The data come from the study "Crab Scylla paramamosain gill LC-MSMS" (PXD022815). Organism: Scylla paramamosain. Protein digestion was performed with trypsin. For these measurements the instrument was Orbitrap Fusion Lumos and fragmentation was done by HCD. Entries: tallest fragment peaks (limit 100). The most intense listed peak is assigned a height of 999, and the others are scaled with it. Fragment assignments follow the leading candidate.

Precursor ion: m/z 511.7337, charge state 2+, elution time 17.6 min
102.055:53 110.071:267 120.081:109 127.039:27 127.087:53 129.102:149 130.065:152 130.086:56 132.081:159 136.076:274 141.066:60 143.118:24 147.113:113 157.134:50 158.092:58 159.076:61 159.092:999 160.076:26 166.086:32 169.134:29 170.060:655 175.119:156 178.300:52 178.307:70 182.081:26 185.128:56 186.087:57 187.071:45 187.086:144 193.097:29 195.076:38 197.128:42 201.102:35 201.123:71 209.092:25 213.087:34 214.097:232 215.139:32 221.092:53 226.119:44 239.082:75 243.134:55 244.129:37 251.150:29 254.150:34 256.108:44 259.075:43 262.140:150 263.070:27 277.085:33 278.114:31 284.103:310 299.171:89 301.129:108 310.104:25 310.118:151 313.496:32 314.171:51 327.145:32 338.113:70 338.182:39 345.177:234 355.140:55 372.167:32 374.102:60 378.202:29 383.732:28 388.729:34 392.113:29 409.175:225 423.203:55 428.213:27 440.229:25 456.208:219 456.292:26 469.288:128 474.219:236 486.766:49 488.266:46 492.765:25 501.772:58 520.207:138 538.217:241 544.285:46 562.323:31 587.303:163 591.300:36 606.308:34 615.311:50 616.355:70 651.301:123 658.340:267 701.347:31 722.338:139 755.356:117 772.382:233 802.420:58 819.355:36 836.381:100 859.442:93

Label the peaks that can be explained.
147.11 y1
262.14 y2
409.18 y3
538.22 y4
651.30 y5
722.34 y6
836.38 y7
301.13 b2
372.17 b3
129.10 y1-H2O
130.09 y1-NH3
244.13 y2-H2O
345.18 y3-CH4SO
474.22 y4-CH4SO
520.21 y4-H2O
587.30 y5-CH4SO
658.34 y6-CH4SO
772.38 y7-CH4SO
819.36 y7-NH3
284.10 b2-NH3
355.14 b3-NH3
299.17 NAI internal
314.17 AIE internal
374.10 EM[Oxidation]D-H2O internal
392.11 EM[Oxidation]D internal
428.21 NAIE internal
102.06 immonium E
159.09 immonium W

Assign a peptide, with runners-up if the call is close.
WNAIEM[Oxidation]DK
Confidence in the match: 99%

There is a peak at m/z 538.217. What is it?
The ion y4 gives the peak at m/z 538.217; it corresponds to the last 4 residues (EMDK), charge 1+.